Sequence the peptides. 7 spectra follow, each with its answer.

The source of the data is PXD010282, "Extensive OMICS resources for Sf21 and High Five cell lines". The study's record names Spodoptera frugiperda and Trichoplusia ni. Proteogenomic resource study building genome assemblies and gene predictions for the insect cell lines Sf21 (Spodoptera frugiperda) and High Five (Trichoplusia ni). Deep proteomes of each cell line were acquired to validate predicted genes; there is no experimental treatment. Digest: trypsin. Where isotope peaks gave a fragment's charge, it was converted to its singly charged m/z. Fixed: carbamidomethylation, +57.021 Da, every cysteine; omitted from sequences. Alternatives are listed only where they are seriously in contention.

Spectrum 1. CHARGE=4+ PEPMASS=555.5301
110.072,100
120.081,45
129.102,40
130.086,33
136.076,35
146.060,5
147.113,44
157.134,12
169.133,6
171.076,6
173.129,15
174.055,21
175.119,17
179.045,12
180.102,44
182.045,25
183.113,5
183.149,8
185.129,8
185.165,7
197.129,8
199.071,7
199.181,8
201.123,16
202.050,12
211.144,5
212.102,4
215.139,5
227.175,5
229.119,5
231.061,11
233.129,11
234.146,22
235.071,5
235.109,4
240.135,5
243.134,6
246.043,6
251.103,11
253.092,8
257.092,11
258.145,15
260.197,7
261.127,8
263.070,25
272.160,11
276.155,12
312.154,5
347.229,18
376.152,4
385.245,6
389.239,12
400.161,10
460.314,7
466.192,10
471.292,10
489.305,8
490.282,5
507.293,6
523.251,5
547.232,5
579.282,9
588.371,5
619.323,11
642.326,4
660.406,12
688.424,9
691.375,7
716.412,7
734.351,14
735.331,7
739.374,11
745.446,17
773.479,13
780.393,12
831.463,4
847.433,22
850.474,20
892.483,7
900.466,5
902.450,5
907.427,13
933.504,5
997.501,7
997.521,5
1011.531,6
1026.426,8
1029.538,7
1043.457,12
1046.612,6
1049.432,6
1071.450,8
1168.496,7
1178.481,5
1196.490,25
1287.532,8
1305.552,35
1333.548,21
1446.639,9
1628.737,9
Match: FDHMQQHSGQHLLSAILEK (confidence 90%)
Calculated mass: 2218.0953 Da; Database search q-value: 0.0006
Identified fragments: 110.072 imm H; 120.081 imm F; 129.102 y1-18; 130.086 y1-17; 147.113 y1; 235.109 a2; 258.145 y2-18; 272.160 internal-LSA; 276.155 y2; 385.245 internal-LLSA; 389.239 y3; 400.161 b3; 773.479 y7; 907.427 b16-17^2; 1168.496 a10; 1178.481 b10-18; 1196.490 b10; 1305.552 a11; 1333.548 b11; 1446.639 b12; 1628.737 b14-18

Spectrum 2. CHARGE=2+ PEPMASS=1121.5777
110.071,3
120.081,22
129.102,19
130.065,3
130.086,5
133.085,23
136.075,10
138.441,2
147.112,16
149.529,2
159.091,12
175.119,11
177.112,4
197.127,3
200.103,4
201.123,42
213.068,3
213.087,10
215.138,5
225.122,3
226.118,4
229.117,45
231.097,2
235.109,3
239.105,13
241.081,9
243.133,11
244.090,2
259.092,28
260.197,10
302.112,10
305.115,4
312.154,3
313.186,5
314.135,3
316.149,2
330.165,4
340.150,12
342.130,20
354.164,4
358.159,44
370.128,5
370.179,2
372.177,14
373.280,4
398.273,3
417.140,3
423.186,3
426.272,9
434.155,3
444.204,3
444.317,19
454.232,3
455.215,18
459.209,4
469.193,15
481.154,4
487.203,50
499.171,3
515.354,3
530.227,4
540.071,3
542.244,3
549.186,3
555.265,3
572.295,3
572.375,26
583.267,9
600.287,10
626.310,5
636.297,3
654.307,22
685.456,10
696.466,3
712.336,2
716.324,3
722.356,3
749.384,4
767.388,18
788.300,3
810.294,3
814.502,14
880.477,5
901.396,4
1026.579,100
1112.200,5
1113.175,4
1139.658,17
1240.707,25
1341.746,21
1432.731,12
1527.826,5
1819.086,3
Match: DLEELDWTTLPDEIGAALLK (confidence 99%)
Calculated mass: 2241.1416 Da; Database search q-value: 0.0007; Protein match: Rabankyrin-5 (LOC118274520, A0A9R0EP20); Taxon: Spodoptera frugiperda
Identified fragments: 129.102 y1-18; 130.086 y1-17; 147.112 y1; 159.091 imm W; 197.127 internal-TL-18; 200.103 internal-GAA; 201.123 a2; 213.087 internal-PD; 215.138 internal-TL; 225.122 internal-LE-18; 229.117 b2; 231.097 internal-EE-28; 241.081 internal-EE-18; 243.133 internal-LE; 259.092 internal-EE; 260.197 y2; 302.112 internal-DW; 313.186 internal-IGAA; 330.165 a3; 340.150 b3-18; 342.130 internal-PDE; 354.164 internal-LEE-18; 358.159 b3; 372.177 internal-LEE; 373.280 y3; 444.317 y4; 455.215 internal-LPDE; 459.209 a4; 469.193 b4-18; 487.203 b4; 515.354 y5; 572.295 a5; 572.375 y6; 583.267 internal-PDEIGA; 600.287 b5; 685.456 y7; 814.502 y8; 901.396 b7; 1026.579 y10; 1139.658 y11; 1240.707 y12; 1341.746 y13; 1527.826 y14

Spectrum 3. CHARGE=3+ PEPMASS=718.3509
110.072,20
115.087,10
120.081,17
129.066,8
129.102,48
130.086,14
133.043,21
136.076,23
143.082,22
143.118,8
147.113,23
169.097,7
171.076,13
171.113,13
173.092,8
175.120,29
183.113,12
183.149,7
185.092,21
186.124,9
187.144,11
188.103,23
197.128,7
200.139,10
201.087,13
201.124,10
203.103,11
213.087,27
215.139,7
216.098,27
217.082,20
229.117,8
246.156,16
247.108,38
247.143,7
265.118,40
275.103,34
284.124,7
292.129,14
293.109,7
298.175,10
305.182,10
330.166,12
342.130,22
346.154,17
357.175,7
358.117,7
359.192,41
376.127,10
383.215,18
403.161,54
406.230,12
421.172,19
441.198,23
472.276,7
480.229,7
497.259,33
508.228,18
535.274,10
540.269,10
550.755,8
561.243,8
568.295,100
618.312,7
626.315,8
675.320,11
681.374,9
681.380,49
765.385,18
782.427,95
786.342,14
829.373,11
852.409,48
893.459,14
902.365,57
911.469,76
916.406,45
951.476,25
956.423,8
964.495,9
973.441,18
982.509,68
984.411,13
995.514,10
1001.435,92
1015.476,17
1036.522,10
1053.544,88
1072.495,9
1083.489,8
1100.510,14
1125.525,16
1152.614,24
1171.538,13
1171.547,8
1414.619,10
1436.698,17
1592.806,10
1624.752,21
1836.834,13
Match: NTCGKPDEVVAAETLANHAR (confidence 99%)
Calculated mass: 2152.0331 Da; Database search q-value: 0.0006; Protein match: Ubiquitin carboxyl-terminal hydrolase (LOC118264130, A0A9R0F328); Taxon: Spodoptera frugiperda
Identified fragments: 110.072 imm H; 115.087 internal-AA-28; 133.043 imm C(cam); 143.082 internal-AA; 143.118 internal-VA-28; 171.113 internal-VA; 173.092 internal-AE-28; 175.120 y1; 185.092 internal-PD-28; 186.124 internal-GK; 187.144 internal-TL-28; 188.103 a2; 197.128 internal-TL-18; 201.087 internal-AE; 201.124 internal-EV-28; 213.087 internal-PD; 215.139 internal-TL; 216.098 b2; 229.117 internal-EV; 246.156 y2; 342.130 internal-PDE; 346.154 internal-CGK; 358.117 b3-18; 376.127 b3; 383.215 y3; 441.198 internal-PDEV; 480.229 y4-17; 497.259 y4; 540.269 internal-PDEVV; 550.755 b10^2; 561.243 b5; 568.295 y5; 681.380 y6; 782.427 y7; 893.459 y8-18; 902.365 b8; 911.469 y8; 964.495 y9-18; 973.441 a9; 982.509 y9; 984.411 b9-17; 1001.435 b9; 1036.522 y10-17; 1053.544 y10; 1100.510 b10; 1152.614 y11; 1171.538 b11; 1592.806 y15

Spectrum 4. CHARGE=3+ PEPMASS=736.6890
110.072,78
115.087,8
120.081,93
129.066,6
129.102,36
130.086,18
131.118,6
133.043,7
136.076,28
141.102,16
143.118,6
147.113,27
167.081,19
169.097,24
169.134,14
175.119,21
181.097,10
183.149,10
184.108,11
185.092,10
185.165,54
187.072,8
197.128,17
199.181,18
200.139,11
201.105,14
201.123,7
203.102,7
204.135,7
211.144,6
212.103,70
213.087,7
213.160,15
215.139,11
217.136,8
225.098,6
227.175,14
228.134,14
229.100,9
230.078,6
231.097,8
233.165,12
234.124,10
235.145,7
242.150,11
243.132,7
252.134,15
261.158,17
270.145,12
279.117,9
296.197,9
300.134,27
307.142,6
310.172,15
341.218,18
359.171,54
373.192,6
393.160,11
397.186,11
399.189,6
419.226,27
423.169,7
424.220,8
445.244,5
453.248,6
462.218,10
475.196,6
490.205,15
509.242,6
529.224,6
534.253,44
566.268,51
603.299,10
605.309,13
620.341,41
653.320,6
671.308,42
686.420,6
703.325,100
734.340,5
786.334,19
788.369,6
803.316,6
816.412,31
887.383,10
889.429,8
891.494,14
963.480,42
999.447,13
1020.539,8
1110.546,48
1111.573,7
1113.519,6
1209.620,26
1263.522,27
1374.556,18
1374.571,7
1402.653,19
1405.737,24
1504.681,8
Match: MPATEEGSPVVFFIHGGNYR (confidence 99%)
Calculated mass: 2207.0470 Da; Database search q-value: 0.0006
Identified fragments: 110.072 imm H; 120.081 imm F; 136.076 imm Y; 175.119 y1; 201.105 a2; 229.100 b2; 252.134 internal-PAT-18; 270.145 internal-PAT; 296.197 internal-PVV; 300.134 b3; 399.189 internal-PATE; 509.242 y4; 566.268 y5; 605.309 y10^2; 703.325 y6; 803.316 b8; 816.412 y7; 963.480 y8; 999.447 b10; 1110.546 y9; 1209.620 y10; 1405.737 y12

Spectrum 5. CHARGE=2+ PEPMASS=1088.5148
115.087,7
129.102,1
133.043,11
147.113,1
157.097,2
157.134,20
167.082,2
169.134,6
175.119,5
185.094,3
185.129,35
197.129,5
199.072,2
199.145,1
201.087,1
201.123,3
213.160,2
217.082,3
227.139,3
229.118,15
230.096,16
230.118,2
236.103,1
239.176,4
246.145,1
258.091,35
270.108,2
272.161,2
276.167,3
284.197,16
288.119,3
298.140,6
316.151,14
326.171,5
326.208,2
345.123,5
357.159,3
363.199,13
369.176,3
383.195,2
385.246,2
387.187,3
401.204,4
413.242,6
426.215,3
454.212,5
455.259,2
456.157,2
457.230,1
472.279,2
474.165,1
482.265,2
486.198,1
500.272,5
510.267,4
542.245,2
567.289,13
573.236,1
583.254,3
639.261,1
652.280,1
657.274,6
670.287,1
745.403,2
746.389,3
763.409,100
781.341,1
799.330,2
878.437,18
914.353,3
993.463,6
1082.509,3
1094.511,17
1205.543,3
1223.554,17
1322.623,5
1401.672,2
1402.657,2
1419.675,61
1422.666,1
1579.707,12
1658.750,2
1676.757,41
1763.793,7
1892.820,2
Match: AIVESPCPVETDDPVGFSTR (confidence 99%)
Calculated mass: 2175.0154 Da; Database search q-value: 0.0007; Protein match: Condensin complex subunit 3 isoform X1 (LOC118274883, A0A9R0DT66); Taxon: Spodoptera frugiperda
Identified fragments: 129.102 internal-VG-28; 133.043 imm C(cam); 157.097 internal-VG; 157.134 a2; 167.082 internal-SP-18; 169.134 internal-PV-28; 175.119 y1; 185.094 internal-SP; 185.129 b2; 197.129 internal-PV; 199.072 internal-ES-18; 201.123 internal-VE-28; 213.160 internal-IV; 217.082 internal-ES; 229.118 internal-VE; 230.096 internal-PC-28; 258.091 internal-PC; 276.167 y2; 284.197 b3; 298.140 internal-VES-18; 316.151 internal-VES; 326.171 internal-PVE; 345.123 internal-SPC; 357.159 internal-CPV; 363.199 y3; 369.176 internal-DPVG; 385.246 a4; 413.242 b4; 454.212 internal-PCPV; 472.279 a5; 474.165 internal-ESPC; 482.265 b5-18; 486.198 internal-CPVE; 500.272 b5; 510.267 y4; 542.245 internal-PVETD; 567.289 y5; 583.254 internal-PCPVE; 657.274 internal-PVETDD; 745.403 y7-18; 746.389 y7-17; 763.409 y7; 878.437 y8; 993.463 y9; 1094.511 y10; 1205.543 y11-18; 1223.554 y11; 1322.623 y12; 1401.672 y13-18; 1402.657 y13-17; 1419.675 y13; 1579.707 y14; 1658.750 y15-18; 1676.757 y15; 1763.793 y16; 1892.820 y17

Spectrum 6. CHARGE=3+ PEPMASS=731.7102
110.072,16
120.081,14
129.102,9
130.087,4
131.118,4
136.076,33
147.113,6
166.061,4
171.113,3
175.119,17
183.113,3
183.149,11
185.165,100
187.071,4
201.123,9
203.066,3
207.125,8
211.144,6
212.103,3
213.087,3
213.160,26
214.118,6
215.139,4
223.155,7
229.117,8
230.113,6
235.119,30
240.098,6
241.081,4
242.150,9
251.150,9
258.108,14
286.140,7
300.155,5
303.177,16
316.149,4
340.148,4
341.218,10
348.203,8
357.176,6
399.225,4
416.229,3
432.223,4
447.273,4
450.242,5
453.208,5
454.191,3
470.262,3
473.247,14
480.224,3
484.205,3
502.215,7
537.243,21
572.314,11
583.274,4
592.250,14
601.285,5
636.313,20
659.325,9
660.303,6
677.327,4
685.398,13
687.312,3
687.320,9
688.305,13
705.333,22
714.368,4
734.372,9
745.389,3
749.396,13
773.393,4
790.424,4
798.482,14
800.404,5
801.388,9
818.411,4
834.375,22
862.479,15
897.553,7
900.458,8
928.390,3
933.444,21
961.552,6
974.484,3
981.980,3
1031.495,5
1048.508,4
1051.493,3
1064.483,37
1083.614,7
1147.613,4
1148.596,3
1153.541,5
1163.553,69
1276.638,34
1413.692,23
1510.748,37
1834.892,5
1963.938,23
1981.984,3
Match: VIQEVNPHIVMVELCEQR (confidence 99%)
Calculated mass: 2192.1082 Da; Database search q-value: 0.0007
Identified fragments: 110.072 imm H; 175.119 y1; 185.165 a2; 201.123 internal-EV-28; 207.125 internal-PH-28; 212.103 internal-NP; 213.160 b2; 214.118 internal-VN; 223.155 internal-HI-28; 229.117 internal-EV; 230.113 internal-QE-28; 235.119 internal-PH; 240.098 internal-QE-18; 242.150 internal-IQ; 251.150 internal-HI; 258.108 internal-QE; 303.177 y2; 341.218 b3; 348.203 internal-PHI; 357.176 internal-QEV; 432.223 y3; 447.273 internal-PHIV; 450.242 b8-18^2; 470.262 b4; 592.250 y4; 687.320 y5-18; 688.305 y5-17; 705.333 y5; 834.375 y6; 900.458 b8-17; 933.444 y7; 981.980 y16-18^2; 1064.483 y8; 1163.553 y9; 1276.638 y10; 1413.692 y11; 1510.748 y12; 1834.892 y15-18; 1963.938 y16-17

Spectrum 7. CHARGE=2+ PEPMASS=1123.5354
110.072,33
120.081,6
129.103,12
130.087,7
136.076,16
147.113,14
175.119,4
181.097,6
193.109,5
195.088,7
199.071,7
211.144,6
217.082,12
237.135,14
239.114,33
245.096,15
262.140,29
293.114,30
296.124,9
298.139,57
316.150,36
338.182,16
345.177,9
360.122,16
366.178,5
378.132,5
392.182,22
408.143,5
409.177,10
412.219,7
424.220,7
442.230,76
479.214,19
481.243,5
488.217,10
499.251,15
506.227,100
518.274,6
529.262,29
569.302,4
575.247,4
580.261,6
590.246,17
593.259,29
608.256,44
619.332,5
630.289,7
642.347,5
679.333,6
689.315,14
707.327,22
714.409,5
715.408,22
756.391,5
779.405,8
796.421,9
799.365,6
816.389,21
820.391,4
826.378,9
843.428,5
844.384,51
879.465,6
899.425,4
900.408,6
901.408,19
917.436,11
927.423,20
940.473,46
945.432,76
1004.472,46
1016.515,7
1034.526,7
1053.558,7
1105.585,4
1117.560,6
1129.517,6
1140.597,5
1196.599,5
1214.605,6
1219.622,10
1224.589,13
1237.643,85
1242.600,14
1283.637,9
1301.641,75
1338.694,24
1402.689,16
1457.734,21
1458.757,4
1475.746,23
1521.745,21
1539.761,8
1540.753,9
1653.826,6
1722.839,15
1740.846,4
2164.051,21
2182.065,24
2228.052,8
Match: DTVYEVHTPSLPSNLSPM[+15.9949]DK (confidence 99%)
Calculated mass: 2245.0573 Da; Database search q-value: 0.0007
Identified fragments: 110.072 imm H; 129.103 y1-18; 130.087 y1-17; 136.076 imm Y; 147.113 y1; 199.071 b2-18; 211.144 internal-LP; 217.082 b2; 237.135 internal-VH; 239.114 internal-HT; 245.096 internal-PM[+15.9949]; 262.140 y2; 293.114 internal-YE; 298.139 b3-18; 316.150 b3; 338.182 internal-VHT; 345.177 y3-64; 360.122 internal-PM[+15.9949]D; 366.178 internal-EVH; 392.182 internal-VYE; 409.177 y3; 412.219 internal-LPSN; 442.230 y4-64; 479.214 b4; 488.217 y4-18; 499.251 internal-PSNLS; 506.227 y4; 529.262 y5-64; 575.247 y5-18; 580.261 a5; 590.246 b5-18; 593.259 y5; 608.256 b5; 642.347 y6-64; 679.333 a6; 689.315 b6-18; 707.327 b6; 756.391 y7-64; 816.389 a7; 820.391 y7; 826.378 b7-18; 844.384 b7; 917.436 a8; 927.423 b8-18; 940.473 y9-64; 945.432 b8; 1004.472 y9; 1053.558 y10-64; 1117.560 y10; 1129.517 b10; 1140.597 y11-64; 1214.605 a11; 1224.589 b11-18; 1237.643 y12-64; 1242.600 b11; 1283.637 y12-18; 1301.641 y12; 1338.694 y13-64; 1402.689 y13; 1475.746 y14-64; 1521.745 y14-18; 1539.761 y14; 1540.753 y14 13C; 1653.826 b15; 1722.839 b16-18; 1740.846 b16